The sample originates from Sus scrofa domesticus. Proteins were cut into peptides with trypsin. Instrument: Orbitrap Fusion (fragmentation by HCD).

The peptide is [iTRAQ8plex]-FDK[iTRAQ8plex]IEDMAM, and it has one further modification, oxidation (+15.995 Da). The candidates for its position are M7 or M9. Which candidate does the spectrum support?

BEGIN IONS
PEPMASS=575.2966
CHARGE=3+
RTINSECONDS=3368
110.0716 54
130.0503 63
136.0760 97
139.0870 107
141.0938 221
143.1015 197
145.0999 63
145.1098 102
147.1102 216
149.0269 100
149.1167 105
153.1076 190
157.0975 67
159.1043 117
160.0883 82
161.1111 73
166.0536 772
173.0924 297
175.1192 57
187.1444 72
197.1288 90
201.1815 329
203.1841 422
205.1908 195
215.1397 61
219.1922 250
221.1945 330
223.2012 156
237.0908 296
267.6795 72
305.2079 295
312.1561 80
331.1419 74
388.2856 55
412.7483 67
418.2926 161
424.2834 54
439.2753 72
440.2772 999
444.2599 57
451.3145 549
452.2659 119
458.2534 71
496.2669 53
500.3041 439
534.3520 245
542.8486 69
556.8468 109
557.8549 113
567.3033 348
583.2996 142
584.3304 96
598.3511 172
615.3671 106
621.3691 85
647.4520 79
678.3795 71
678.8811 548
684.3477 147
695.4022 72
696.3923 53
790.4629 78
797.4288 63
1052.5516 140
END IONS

M9, not M7, is consistent with y1 at 166.0536 and y2 at 237.0908. The peptide is [iTRAQ8plex]-FDK[iTRAQ8plex]IEDMAM[Oxidation], with the modification on M9.

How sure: 99%
Peaks accounted for:
166.0536: y1
173.0924: y2-CH4SO
237.0908: y2
424.2834: a1
500.3041: b3²⁺
556.8468: b4²⁺
567.3033: b2
621.3691: b5²⁺
678.8811: b6²⁺